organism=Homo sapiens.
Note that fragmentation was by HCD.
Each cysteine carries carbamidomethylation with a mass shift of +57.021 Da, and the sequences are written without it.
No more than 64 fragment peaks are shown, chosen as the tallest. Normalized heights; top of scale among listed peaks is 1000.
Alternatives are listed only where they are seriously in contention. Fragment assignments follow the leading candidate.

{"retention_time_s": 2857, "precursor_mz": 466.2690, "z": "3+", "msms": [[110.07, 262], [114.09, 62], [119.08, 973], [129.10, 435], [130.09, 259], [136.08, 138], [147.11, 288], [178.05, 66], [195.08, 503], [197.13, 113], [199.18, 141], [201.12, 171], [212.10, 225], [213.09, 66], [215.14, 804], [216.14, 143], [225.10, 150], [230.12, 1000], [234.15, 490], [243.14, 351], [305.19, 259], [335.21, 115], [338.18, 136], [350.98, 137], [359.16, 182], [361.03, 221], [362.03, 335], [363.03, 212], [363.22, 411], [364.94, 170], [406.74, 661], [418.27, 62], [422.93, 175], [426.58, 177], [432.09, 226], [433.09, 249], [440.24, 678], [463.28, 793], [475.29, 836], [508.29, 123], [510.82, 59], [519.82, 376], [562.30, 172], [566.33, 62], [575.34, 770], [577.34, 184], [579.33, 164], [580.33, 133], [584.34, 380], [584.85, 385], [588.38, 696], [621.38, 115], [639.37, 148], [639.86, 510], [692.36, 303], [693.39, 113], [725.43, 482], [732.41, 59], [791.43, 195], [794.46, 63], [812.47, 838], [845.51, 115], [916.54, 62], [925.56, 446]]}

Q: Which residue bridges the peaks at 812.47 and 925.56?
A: The separation is 113.09, consistent with leucine or isoleucine (L/I) at residue mass 113.08.

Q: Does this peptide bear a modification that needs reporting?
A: Negative.

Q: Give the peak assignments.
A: 147.11: y1 +K, 234.15: y2 +S, 305.19: y3 +A, 418.27: y4 +L, 475.29: y5 +G, 588.38: y6 +L, 725.43: y7 +H, 363.22: y7 2+, 812.47: y8 +S, 406.74: y8 2+, 925.56: y9 +L, 463.28: y9 2+, 519.82: y10 2+ +I, 584.34: y11 2+ +E, 230.12: b2 +TQ, 359.16: b3 +E, 129.10: y1-H2O, 130.09: y1-NH3, 216.14: y2-H2O, 201.12: y4-NH3 2+, 794.46: y8-H2O, 510.82: y10-H2O 2+, 575.34: y11-H2O 2+, 639.37: y12-H2O 2+, 639.86: y12-NH3 2+, 212.10: b2-H2O, 213.09: b2-NH3, 215.14: int. EI-CO, 225.10: int. SH, 243.14: int. EI, 338.18: int. LSH, 110.07: imm H, 584.85: y11 2+ iso1

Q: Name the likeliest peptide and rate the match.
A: TQEILSHLGLASK
ID confidence: firm, 99%
Next best: n/a